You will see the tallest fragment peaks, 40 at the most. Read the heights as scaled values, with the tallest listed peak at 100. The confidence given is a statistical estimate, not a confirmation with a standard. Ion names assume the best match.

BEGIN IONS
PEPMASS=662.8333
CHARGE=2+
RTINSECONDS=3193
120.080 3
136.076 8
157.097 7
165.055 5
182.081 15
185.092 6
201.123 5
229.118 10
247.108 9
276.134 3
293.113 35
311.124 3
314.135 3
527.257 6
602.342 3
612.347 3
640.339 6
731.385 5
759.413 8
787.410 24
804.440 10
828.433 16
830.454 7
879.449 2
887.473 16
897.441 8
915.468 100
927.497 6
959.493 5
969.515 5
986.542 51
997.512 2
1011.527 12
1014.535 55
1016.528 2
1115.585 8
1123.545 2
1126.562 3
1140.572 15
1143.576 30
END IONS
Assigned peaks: 182.081 (y1), 311.124 (y2), 1011.527 (y8), 1140.572 (y9), 185.092 (b2), 314.135 (b3), 527.257 (b5), 640.339 (b6), 787.410 (b7), 915.468 (b8), 1014.535 (b9), 1143.576 (b10), 293.113 (y2-18), 1123.545 (y9-17), 997.512 (b9-17), 1126.562 (b10-17), 157.097 (a2), 612.347 (a6), 759.413 (a7), 887.473 (a8), 986.542 (a9), 1115.585 (a10), 201.123 (internal-VE-28), 229.118 (internal-VE), 276.134 (internal-FQ), 120.080 (Imm-F), 136.076 (Imm-Y)
Proposed sequence: SPEGRLFQVEY
Estimated probability: 99%
Molecular formula: C60H89N15O19
Theoretical neutral mass: 1323.6459 Da
Cleavages seen: 8 of 10
Precursor neutral mass: 1323.652 Da
Order not shown by the fragments: S1-P2, G4-R5

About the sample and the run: Taxon: Homo sapiens. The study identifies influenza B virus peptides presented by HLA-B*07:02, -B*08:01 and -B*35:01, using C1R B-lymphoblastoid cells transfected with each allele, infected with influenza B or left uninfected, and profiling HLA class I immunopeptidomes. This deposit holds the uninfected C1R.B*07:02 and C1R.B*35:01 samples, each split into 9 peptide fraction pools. Proteolytic digestion was not part of the sample preparation. Instrument = Q Exactive.